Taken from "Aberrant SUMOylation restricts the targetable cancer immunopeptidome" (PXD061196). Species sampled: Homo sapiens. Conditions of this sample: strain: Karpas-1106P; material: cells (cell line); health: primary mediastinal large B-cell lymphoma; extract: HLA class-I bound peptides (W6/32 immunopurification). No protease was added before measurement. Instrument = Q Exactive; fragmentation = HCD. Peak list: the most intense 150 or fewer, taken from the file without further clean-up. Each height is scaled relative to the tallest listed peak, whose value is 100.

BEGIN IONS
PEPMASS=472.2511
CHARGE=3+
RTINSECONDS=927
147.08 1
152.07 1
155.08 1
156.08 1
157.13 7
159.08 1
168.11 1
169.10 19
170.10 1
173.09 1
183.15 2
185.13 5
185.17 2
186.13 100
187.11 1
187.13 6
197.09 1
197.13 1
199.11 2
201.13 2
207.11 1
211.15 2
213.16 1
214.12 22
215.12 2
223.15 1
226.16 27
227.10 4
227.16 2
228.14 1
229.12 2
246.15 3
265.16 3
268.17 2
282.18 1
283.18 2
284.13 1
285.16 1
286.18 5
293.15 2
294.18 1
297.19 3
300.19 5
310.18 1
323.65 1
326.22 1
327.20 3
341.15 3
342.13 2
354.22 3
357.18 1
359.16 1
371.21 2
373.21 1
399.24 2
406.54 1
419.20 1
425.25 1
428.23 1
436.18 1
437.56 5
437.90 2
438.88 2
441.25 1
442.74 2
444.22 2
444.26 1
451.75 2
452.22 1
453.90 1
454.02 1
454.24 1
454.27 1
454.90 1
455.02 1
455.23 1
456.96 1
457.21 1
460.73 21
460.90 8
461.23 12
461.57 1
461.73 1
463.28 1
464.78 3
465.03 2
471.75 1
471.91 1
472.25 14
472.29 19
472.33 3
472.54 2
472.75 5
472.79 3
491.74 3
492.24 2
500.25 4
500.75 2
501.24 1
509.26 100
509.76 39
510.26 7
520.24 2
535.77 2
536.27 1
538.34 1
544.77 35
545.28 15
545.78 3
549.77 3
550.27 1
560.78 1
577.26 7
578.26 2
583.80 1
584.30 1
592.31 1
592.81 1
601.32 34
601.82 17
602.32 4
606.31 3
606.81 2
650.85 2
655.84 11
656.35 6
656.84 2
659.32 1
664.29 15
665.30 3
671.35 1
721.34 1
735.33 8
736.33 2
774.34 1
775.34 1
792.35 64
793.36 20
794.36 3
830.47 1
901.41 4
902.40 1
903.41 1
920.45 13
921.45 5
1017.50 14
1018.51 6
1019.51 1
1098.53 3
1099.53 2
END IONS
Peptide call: NVLAPKGASGTRED 99%
Elemental formula: C58H99N19O22; Monoisotopic mass: 1413.7212 Da; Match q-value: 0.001; Protein match: Cytochrome c oxidase subunit 5B, mitochondrial (COX5B, P10606); Residues: 63-76; Precursor neutral mass: 1413.731 Da
Explained peaks:
  509.26 y10^2
  186.13 a2
  792.35 y8
  509.76 y10^2+i
  544.77 y11^2
  601.32 y12^2
  226.16 int PK
  214.12 b2
  460.73 y9^2
  793.36 y8+i
  169.10 int AP
  601.82 y12^2+i
  664.29 y6
  545.28 y11^2+i
  1017.50 y10
  472.25 precursor^3
  920.45 y9
  461.23 y9^2+i
  735.33 y7
  157.13 int LA-CO
  577.26 y5
  510.26 y10^2+2i
  1018.51 y10+i
  187.13 a2+i
  921.45 y9+i
  185.13 int LA
  602.32 y12^2+2i
  500.25 y10-H2O^2
  665.30 y6+i
  327.20 b3
  354.22 int APKG
  545.78 y11^2+2i
  297.19 int APK
  794.36 y8+2i
  185.17 int VL-CO
  500.75 y10-H2O^2+i
  227.16 int PK+i
  736.33 y7+i
  650.85 y13^2
  578.26 y5+i
  283.18 int PKG
  520.24 y4
  535.77 y11-H2O^2
  444.22 int GTRE
  215.12 b2+i
  323.65 y6-H2O^2
  774.34 y8-H2O
  452.22 y9-NH3^2
  213.16 int VL
  441.25 int PKGAS
  536.27 y11-H2O^2+i
  461.73 y9^2+2i
  170.10 int AP+i
  592.31 y12-H2O^2
  159.08 int AS
  592.81 y12-H2O^2+i
  310.18 b3-NH3
  282.18 int LAP
  1019.51 y10+2i
  197.09 b2-NH3
  419.20 y3